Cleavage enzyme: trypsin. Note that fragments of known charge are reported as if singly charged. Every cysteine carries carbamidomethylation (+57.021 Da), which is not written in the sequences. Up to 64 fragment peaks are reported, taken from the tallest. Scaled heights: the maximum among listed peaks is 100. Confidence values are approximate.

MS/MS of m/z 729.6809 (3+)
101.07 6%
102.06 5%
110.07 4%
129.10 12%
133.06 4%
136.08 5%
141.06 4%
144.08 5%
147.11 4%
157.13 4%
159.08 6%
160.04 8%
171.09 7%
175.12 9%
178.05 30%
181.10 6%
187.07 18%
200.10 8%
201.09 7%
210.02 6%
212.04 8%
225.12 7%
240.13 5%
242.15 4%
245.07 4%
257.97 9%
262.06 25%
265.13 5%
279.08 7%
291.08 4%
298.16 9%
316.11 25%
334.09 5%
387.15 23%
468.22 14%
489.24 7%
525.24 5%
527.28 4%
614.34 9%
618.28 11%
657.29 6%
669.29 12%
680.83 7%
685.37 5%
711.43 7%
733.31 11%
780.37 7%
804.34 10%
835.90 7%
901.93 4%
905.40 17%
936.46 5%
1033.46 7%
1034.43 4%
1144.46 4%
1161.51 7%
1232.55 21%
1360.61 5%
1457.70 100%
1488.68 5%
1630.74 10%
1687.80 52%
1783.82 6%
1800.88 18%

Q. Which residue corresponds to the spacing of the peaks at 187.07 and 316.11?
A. The distance between the peaks is 129.04, which fits the residue mass of glutamate (E), 129.04.

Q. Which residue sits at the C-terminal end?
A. Arginine [R].

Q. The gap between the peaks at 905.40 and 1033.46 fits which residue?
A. A residue mass of 128.06, that of glutamine (Q), matches the observed gap of 128.06.

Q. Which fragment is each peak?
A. 175.12: y1, 489.24: y4, 618.28: y5, 733.31: y6, 804.34: y7, 905.40: y8, 1033.46: y9, 1161.51: y10, 1232.55: y11, 680.83: y12^2+, 780.37: y14^2+, 1687.80: y16, 1800.88: y17, 936.46: y18^2+, 187.07: b2, 316.11: b3, 387.15: b4, 835.90: y16-NH3^2+, 159.08: a2, 200.10: int(AQ), 201.09: int(EA), 242.15: int(ALG), 245.07: int(DE), 101.07: immonium Q, 102.06: immonium E

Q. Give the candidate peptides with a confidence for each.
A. {"ADEALGAAQKAQQTADEANER": "99%"}

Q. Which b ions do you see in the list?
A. b2, b3 and b4.